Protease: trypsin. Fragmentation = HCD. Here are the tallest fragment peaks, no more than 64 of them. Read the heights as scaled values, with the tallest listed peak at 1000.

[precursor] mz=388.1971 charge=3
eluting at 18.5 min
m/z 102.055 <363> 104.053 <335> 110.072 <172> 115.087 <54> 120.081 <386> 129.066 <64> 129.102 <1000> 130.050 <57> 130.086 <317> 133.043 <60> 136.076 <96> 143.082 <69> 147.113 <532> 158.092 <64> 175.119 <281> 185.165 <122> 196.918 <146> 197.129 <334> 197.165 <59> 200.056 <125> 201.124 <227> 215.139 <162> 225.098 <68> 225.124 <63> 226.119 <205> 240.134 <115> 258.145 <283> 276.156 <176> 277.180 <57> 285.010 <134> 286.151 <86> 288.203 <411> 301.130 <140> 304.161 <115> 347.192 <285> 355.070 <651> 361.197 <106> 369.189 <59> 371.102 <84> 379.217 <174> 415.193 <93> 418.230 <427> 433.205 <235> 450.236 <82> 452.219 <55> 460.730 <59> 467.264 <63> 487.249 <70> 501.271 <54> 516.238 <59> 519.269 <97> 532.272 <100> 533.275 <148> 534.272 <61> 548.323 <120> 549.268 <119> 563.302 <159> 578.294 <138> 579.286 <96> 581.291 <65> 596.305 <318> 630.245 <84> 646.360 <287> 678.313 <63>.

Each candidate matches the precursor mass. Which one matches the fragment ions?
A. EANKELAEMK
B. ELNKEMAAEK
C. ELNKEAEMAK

Answer: B, ELNKEMAAEK.

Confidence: high
Fragment annotation: y1 (147.113), y2 (276.156), y3 (347.192), y4 (418.230), y5 (549.268), y6 (678.313), y8 2+ (460.730), y1-H2O (129.102), y1-NH3 (130.086), y2-H2O (258.145), y8-NH3 2+ (452.219), b2-H2O (225.124), b4-H2O (467.264), b5-H2O (596.305), a1 (102.055), a2 (215.139), imm M (104.053)